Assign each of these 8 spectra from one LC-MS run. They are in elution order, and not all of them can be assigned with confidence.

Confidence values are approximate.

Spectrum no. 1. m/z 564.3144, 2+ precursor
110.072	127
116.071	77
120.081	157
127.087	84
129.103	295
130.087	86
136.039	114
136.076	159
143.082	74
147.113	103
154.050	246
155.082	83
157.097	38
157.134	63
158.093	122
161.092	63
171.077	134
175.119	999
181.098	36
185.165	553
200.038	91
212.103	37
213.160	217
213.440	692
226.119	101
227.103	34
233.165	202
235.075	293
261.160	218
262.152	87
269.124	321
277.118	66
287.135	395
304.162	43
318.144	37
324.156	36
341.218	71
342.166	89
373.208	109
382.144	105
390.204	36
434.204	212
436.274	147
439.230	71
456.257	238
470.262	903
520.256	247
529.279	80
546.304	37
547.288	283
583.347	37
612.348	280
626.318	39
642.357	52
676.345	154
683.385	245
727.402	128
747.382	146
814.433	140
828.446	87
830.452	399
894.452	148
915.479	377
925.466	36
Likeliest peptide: not identified

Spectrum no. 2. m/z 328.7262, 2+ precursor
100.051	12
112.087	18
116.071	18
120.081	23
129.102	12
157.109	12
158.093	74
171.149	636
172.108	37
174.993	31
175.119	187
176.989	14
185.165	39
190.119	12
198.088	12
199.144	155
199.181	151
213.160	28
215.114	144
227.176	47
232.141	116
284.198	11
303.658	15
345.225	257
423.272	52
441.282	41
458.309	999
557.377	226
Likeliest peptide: unassigned

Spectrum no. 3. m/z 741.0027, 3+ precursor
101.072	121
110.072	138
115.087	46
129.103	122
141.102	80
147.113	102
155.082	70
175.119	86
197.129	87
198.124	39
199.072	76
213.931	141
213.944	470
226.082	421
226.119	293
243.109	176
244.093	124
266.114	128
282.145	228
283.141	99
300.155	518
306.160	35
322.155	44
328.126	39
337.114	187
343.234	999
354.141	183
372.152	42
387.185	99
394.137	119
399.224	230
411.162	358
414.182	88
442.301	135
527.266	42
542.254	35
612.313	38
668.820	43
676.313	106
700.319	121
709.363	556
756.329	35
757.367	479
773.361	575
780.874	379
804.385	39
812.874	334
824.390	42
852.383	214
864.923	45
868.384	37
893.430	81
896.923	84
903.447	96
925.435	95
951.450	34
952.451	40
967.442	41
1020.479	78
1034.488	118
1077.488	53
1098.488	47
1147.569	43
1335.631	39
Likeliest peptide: ENQGPAPQGMIMGHPPQEM(ox)R
Estimated probability: 98%
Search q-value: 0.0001; Organism: Homo sapiens
Identified fragments: 773.361 (y6), 709.363 (y6-CH4SO), 226.082 (b2-H2O), 780.874 (y14-CH4SO++), 411.162 (b4-H2O), 812.874 (y14++), 226.119 (int. GPA), 354.141 (b3-H2O), 110.072 (imm H), 244.093 (b2), 101.072 (imm Q), 700.319 (y12++), 1034.488 (y9-CH4SO), 676.313 (y5), 283.141 (int. QGP), 387.185 (y6++), 903.447 (y8-CH4SO), 925.435 (y17++), 414.182 (int. PQGM), 175.119 (y1), 896.923 (y16++), 893.430 (y17-CH4SO++), 1098.488 (y9), 864.923 (y16-CH4SO++), 322.155 (y2), 1147.569 (y10-CH4SO), 527.266 (int. PQGMI), 372.152 (b3), 967.442 (y8), 1335.631 (y12-CH4SO), 612.313 (y5-CH4SO), 756.329 (y6-NH3)

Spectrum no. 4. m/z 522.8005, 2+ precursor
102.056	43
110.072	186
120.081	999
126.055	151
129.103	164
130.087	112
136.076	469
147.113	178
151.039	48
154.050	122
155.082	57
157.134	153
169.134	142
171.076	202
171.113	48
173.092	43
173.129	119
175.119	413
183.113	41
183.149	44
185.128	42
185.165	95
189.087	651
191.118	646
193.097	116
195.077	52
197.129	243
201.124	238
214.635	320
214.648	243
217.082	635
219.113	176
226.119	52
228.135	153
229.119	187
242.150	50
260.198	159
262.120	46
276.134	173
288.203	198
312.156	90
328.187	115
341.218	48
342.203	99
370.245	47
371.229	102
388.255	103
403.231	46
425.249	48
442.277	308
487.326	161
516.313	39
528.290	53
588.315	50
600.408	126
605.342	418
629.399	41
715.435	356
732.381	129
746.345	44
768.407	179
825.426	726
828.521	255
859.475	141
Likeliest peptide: SEIDLVQIK
Estimated probability: 99%
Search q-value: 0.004; Organism: Homo sapiens
Identified fragments: 189.087 (a2), 217.082 (b2), 715.435 (y6), 828.521 (y7), 147.113 (y1), 129.103 (y1-H2O), 487.326 (y4), 260.198 (y2), 600.408 (y5), 328.187 (int. DLV), 130.087 (y1-NH3), 388.255 (y3), 371.229 (y3-NH3), 342.203 (int. IDL), 312.156 (b3-H2O), 341.218 (int. LVQ), 370.245 (y3-H2O), 102.056 (imm E)
Probably co-isolated: AFGYYGPLR, charge 2, m/z 522.27; its peaks: 175.119 (y1), 219.113 (b2), 276.134 (b3), 288.203 (y2), 442.277 (y4), 605.342 (y5), 768.407 (y6), 825.426 (y7)

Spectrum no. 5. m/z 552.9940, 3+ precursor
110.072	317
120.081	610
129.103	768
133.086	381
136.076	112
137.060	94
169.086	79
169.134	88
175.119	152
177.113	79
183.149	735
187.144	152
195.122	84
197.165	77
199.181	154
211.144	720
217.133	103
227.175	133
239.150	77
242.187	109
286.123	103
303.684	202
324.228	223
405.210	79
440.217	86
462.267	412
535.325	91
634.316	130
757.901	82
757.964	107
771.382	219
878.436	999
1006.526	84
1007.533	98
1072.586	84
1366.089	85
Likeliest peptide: no confident match

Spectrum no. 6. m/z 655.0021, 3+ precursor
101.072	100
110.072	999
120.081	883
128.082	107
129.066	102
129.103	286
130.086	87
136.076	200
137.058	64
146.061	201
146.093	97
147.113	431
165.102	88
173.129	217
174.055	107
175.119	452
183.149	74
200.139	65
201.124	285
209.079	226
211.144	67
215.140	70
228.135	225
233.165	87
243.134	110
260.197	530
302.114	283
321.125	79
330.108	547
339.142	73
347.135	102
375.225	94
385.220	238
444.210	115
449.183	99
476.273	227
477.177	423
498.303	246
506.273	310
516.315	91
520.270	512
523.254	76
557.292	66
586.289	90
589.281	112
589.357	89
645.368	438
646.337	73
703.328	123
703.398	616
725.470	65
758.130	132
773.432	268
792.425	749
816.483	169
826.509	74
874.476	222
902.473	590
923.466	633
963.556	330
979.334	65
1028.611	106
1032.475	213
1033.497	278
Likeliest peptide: no reliable match

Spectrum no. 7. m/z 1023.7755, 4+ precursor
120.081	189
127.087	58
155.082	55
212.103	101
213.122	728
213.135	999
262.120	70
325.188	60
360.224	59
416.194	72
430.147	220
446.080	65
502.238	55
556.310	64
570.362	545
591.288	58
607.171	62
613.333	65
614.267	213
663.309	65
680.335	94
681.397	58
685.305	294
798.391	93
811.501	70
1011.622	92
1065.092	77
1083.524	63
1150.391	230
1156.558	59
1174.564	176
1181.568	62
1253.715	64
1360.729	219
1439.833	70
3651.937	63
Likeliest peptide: FGGFGGPGGVGGLGGPGGFGPGGYPGGIHEVSVNQSLLQPLNVK
Estimated probability: 35%
Other contenders: none of these (prob. 65%)
Identified fragments: 570.362 (y5), 120.081 (imm F), 1174.564 (b15), 212.103 (int. GGP), 1011.622 (y9), 1065.092 (y20++), 416.194 (int. PGGFG), 262.120 (b3), 1439.833 (y13), 811.501 (y7), 1253.715 (y11), 325.188 (int. PLN), 1156.558 (b15-H2O), 360.224 (y3), 681.397 (y6-NH3), 591.288 (int. PGGIHE)

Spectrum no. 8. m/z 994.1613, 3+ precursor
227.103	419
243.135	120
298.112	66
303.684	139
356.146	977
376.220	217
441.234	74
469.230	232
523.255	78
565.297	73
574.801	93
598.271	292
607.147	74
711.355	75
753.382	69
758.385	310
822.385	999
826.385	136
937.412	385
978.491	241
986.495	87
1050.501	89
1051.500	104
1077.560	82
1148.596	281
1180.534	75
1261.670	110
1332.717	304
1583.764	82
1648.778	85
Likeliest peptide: no peptide assigned
Some peaks fit a peptide that may have been co-isolated: GPAPELQGVEVALAPEELELDPM(ox)AMTQK, charge 3, m/z 993.83; its peaks: 376.220 (y3), 565.297 (b6), 822.385 (y7), 937.412 (y8), 978.491 (b10), 1050.501 (y9), 1077.560 (b11), 1148.596 (b12), 1261.670 (b13), 1332.717 (b14)

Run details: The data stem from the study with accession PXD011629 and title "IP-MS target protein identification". Experimental condition: material: SDS-PAGE gel band of immunoprecipitate; treatment: immunoprecipitation with monoclonal antibody; extract: antibody pull-down, in-gel digest. enzyme=trypsin. Fragmentation technique: HCD.